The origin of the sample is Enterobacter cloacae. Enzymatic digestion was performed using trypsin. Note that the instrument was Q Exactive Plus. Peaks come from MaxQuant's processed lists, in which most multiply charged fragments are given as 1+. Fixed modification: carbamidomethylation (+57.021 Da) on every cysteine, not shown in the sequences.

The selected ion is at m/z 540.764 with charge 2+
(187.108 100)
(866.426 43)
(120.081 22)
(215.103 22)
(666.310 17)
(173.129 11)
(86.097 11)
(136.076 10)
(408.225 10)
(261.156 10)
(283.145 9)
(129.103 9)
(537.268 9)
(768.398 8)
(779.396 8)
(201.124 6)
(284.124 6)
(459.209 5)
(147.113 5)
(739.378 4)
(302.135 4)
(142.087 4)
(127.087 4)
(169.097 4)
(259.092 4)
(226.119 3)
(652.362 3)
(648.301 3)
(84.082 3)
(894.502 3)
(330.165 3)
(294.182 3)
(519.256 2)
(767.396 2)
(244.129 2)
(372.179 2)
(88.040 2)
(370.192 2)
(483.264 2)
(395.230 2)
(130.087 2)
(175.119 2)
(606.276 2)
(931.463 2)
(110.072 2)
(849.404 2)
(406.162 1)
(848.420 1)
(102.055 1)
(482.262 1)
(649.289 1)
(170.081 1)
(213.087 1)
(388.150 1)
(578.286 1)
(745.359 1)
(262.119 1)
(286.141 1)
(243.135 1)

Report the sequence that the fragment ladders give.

Charge 2+ and m/z 540.764 put the neutral mass of the precursor at 1079.513 Da.

Reading the y ions from the C-terminus, with water plus a proton (19.018) as the start:
y1 147.113: +128.095 = K
y2 261.156: +114.043 = N
y3 408.225: +147.069 = F
y4 537.268: +129.043 = E
y5 666.310: +129.042 = E
y6 779.396: +113.086 = L/I
y7 866.426: +87.030 = S
Step from the last y ion to MH+: 214.09 = a gap (could be D + V, in either order)

b ions, from the N-terminus, starting at a proton (1.007):
b2 215.103: +214.096 = a gap (could be D + V, in either order)
b3 302.135: +87.032 = S

So far the sequence reads [214.096]SLEEFNK, with masses in place of the unread parts. Any L could be I.

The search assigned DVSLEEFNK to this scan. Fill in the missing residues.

214.096: DV, 214.095 by calculation
Peptide mass: 1079.514 Da (calculated).

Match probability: 0.99
Assigned peaks:
* 187.108 = a2
* 866.426 = y7
* 120.081 = Imm-F
* 215.103 = b2
* 666.310 = y5
* 173.129 = internal SL-CO
* 86.097 = Imm-L/I
* 408.225 = y3
* 261.156 = y2
* 129.103 = y1-H2O
* 537.268 = y4
* 779.396 = y6
* 201.124 = internal SL
* 284.124 = b3-H2O
* 459.209 = internal SLEE
* 147.113 = y1
* 302.135 = b3
* 259.092 = internal EE
* 648.301 = y5-H2O
* 84.082 = Imm-K-NH3
* 330.165 = internal SLE
* 519.256 = y4-H2O
* 244.129 = y2-NH3
* 372.179 = internal LEE
* 88.040 = a1
* 130.087 = y1-NH3
* 849.404 = y7-NH3
* 406.162 = internal EEF
* 848.420 = y7-H2O
* 102.055 = Imm-E
* 649.289 = y5-NH3
* 388.150 = internal EEF-H2O
* 262.119 = internal FN
* 243.135 = internal LE